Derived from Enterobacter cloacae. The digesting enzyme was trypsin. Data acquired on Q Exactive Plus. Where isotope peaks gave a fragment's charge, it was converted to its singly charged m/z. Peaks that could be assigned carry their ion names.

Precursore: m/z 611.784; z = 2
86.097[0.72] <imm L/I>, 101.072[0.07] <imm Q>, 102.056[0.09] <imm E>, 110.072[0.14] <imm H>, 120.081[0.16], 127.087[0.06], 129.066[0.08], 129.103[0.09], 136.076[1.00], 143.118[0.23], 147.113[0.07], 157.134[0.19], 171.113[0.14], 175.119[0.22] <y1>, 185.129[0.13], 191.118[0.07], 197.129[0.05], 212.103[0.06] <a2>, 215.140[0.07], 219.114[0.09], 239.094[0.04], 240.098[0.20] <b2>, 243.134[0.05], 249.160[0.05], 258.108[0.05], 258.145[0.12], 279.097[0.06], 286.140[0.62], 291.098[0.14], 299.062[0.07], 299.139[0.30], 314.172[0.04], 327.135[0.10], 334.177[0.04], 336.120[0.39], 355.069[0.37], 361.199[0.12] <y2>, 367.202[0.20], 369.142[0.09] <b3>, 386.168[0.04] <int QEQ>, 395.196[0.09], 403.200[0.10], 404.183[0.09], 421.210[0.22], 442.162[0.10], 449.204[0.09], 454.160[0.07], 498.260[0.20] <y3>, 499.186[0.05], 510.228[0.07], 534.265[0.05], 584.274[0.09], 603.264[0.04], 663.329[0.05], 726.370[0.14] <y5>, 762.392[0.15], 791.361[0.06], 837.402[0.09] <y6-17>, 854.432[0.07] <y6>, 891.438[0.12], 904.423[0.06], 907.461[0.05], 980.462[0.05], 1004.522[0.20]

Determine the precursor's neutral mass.
It comes to 1221.553 Da, via (m/z − 1.00728) × 2.

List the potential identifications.
[Gln->pyro-Glu]-QQEQLDHWR
Confidence in the match: near certain